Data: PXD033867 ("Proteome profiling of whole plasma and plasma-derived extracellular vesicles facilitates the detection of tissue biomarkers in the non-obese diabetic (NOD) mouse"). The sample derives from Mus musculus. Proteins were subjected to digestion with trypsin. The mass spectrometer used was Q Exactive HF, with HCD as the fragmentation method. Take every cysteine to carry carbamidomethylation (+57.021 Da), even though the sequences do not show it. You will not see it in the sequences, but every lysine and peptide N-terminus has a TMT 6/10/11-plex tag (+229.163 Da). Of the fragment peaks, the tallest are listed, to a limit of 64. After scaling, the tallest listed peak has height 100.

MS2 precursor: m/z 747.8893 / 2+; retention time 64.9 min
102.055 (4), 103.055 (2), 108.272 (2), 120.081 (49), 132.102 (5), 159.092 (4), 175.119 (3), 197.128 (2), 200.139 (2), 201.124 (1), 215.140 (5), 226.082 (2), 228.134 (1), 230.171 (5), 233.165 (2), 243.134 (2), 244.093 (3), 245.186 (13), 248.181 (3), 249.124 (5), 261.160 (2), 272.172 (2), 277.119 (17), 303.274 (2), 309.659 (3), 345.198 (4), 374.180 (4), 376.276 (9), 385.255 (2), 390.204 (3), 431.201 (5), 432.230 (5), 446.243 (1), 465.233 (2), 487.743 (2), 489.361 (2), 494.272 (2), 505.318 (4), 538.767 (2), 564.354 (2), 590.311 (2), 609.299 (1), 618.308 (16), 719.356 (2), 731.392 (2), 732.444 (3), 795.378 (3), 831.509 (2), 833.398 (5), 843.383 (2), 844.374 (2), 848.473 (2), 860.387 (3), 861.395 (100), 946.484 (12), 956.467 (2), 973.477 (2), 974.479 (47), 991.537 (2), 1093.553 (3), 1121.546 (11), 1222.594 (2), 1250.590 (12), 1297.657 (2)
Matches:
* DSWENIFELL 99%
PTMs: only the fixed ones
Formula: C67[13C]4H104N13[15N]O21
Theoretical neutral mass: 1493.7605 Da
Intensity explained: 82%
Bond coverage: 8 of 9
Protein: Vitronectin (Vtn, P29788)
Residues: 310-319
Protein's organism: Mus musculus
Neutral mass: 1493.764 Da
Termini: one end was not made by the enzyme
Stretches of unproven order: E4-N5
Fragment annotation:
| m/z | ion |
|---|---|
| 102.055 | imm E |
| 120.081 | imm F |
| 132.102 | y1 |
| 159.092 | imm W |
| 200.139 | internal NI-28 |
| 215.140 | internal EL-28 |
| 226.082 | internal EN-18 |
| 228.134 | internal NI |
| 230.171 | cleaved tag |
| 233.165 | internal IF-28 |
| 243.134 | internal EL |
| 244.093 | internal EN |
| 245.186 | y2 |
| 249.124 | internal FE-28 |
| 261.160 | internal IF |
| 277.119 | internal FE |
| 345.198 | b1 |
| 390.204 | internal IFE |
| 432.230 | b2 |
| 590.311 | a3 |
| 618.308 | b3 |
| 731.392 | y6-17 |
| 833.398 | a5 |
| 843.383 | b5-18 |
| 844.374 | b5-17 |
| 861.395 | b5 |
| 946.484 | a6 |
| 956.467 | b6-18 |
| 974.479 | b6 |
| 1093.553 | a7 |
| 1121.546 | b7 |
| 1222.594 | a8 |
| 1250.590 | b8 |